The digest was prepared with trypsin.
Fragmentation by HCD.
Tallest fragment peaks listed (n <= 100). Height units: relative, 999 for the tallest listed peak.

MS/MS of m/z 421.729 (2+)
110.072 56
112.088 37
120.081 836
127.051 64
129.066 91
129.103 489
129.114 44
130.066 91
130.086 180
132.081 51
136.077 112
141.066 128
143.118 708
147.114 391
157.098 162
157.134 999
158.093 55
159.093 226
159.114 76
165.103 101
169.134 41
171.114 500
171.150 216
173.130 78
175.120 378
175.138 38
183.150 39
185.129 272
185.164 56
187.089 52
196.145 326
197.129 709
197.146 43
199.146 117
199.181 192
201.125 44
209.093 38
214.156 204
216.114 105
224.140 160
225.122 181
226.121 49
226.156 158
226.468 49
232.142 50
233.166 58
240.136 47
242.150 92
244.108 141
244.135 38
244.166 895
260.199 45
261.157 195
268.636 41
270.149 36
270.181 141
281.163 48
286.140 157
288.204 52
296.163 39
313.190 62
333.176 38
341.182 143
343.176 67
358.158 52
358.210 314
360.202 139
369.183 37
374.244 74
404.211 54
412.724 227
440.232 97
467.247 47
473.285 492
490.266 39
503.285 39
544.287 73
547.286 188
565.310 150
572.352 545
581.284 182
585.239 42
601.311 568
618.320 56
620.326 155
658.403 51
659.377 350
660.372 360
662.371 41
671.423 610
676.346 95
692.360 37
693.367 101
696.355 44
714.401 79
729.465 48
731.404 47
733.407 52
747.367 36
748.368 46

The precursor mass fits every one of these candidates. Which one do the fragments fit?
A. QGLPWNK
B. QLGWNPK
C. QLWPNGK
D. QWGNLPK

B, peptide QLGWNPK.

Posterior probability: 0.99
Matched peaks: 244.166 = y2, 601.311 = y5, 129.103 = y1-H2O, 147.114 = y1, 358.210 = y3, 412.724 = prec-H2O(2+), 159.093 = imm W, 214.156 = a2, 581.284 = b5-H2O, 225.122 = b2-NH3, 130.086 = y1-NH3, 224.140 = b2-H2O, 226.156 = y2-H2O, 341.182 = y3-NH3, 242.150 = b2, 714.401 = y6, 544.287 = y4, 281.163 = b3-H2O, 467.247 = b4-H2O, 696.355 = b6